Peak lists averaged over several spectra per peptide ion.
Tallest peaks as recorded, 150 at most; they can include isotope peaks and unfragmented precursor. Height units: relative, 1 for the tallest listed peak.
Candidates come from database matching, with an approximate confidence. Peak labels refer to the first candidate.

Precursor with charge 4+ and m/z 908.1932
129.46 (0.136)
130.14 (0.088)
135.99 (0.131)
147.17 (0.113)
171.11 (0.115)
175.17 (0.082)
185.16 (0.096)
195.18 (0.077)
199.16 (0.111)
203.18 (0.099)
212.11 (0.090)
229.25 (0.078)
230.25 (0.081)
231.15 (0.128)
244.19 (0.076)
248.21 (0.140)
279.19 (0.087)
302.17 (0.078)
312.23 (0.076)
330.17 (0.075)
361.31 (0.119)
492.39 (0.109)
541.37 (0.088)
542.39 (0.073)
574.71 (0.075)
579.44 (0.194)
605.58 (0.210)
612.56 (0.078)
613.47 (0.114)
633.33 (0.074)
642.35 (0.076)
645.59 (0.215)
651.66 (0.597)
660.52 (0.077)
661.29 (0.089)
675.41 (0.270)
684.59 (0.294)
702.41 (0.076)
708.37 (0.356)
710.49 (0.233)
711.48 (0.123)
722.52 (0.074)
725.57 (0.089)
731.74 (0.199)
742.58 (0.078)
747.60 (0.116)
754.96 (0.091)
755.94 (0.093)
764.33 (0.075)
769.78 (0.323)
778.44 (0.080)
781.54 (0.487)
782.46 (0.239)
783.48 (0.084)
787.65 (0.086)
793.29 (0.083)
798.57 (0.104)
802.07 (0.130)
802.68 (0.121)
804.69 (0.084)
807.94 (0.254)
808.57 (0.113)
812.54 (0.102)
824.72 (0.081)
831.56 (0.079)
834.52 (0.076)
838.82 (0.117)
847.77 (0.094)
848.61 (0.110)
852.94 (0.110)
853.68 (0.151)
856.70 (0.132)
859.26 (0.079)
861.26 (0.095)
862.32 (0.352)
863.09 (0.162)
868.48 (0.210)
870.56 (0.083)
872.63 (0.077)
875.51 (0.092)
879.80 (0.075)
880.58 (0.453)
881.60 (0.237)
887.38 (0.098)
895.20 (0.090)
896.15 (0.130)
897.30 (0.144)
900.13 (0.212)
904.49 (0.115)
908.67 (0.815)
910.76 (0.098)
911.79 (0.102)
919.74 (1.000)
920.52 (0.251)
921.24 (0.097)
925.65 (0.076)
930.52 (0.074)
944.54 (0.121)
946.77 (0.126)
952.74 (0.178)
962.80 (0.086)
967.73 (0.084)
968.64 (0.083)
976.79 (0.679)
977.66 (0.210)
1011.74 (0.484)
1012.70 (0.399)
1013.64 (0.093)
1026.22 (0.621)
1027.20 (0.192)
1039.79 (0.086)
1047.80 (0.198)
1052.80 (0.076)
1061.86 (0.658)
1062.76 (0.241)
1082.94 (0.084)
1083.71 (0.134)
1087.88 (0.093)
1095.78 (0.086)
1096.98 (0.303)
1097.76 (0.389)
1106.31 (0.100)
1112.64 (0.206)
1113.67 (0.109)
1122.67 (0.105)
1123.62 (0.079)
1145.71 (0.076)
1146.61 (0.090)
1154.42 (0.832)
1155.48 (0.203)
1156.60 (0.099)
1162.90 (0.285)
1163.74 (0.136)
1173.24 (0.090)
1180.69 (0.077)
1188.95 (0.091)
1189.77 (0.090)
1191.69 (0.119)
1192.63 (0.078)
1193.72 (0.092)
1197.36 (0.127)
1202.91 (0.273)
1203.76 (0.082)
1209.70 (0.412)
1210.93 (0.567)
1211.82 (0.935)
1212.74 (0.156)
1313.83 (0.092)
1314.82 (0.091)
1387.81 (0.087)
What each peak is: y1 +K = 147.17, y2 +T = 248.21, y3 +L = 361.31, y4 +M = 492.39, y5 +S = 579.44, y6 +M = 710.49, y7 +A = 781.54, y8 +V = 880.58, y9 +M = 1011.74, y10 +T = 1112.64, y11 +P = 1209.70, y18^2+ = 897.30, y23^2+ = 1210.93, b2 +TE = 231.15, b3 +A = 302.17, b9 = 925.65, b10^2+ +R = 541.37, b13^2+ +EYH = 755.94, b14^2+ +L = 812.54, b15^2+ +V = 862.32, b16^2+ +D = 919.74, b18^2+ +GG = 976.79, b18^3+ = 651.66, b19^2+ +V = 1026.22, b20^2+ +A = 1061.86, b20^3+ = 708.37, b21^2+ +A = 1096.98, b22^2+ +N = 1154.42, y2-H2O = 230.25, y11-H2O = 1191.69, b11-NH3 = 1193.72, b20-H2O^2+ = 1052.80, a2 = 203.18, y6 M+1 = 711.48, y7 M+1 = 782.46, y8 M+1 = 881.60, y10 M+1 = 1113.67, y11-H2O M+1 = 1192.63
Call: TEATDGRPPREYHLVDGGVAANNPTMVAMSMLTK (near certain)
Calculated mass: 3628.7436 Da | Bonds covered: 25 of 33 | Stretches of unproven order: T1-E2, T4-P9, Y12-H13

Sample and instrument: Source organism: Zea mays. The peptide ions were fragmented by HCD. Fragment m/z values are accurate only to about 0.5.